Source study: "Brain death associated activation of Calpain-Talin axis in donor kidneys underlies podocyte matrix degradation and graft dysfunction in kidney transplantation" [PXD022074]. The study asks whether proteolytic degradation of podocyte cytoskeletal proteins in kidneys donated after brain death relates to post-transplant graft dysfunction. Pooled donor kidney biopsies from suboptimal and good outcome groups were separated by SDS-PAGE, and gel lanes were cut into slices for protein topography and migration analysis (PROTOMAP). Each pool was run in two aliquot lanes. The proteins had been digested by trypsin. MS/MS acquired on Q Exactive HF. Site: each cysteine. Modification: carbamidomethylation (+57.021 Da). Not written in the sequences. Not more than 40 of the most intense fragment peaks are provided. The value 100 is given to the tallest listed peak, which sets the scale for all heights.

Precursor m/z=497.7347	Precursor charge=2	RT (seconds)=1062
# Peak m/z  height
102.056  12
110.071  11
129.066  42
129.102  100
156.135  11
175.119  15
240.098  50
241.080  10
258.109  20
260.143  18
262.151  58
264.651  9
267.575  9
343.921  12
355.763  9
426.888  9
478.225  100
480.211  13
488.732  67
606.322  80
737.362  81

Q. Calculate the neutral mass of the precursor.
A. Result 993.455 Da; calc: (m/z − 1.00728) × 2.

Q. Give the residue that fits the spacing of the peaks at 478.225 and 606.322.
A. The gap amounts to 128.097; the matching residue is lysine (K) at residue mass 128.095.

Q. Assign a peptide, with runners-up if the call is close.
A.
- EQMKSESR: very strong

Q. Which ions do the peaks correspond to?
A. y4 = 478.225, y6 = 737.362, y5 = 606.322, precursor-H2O 2+ = 488.732, y2 = 262.151, b2-H2O = 240.098, b2 = 258.109, int(MK) = 260.143, y1 = 175.119, a1 = 102.056, b2-NH3 = 241.080

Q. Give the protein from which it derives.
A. Asparagine--tRNA ligase, cytoplasmic (NARS1, O43776), residues 73 to 80.

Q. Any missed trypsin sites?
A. No cut occurred after K4, so the count is 1.

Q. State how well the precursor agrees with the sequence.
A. m/z calculated: 497.7347. Resulting error: -0.1 ppm.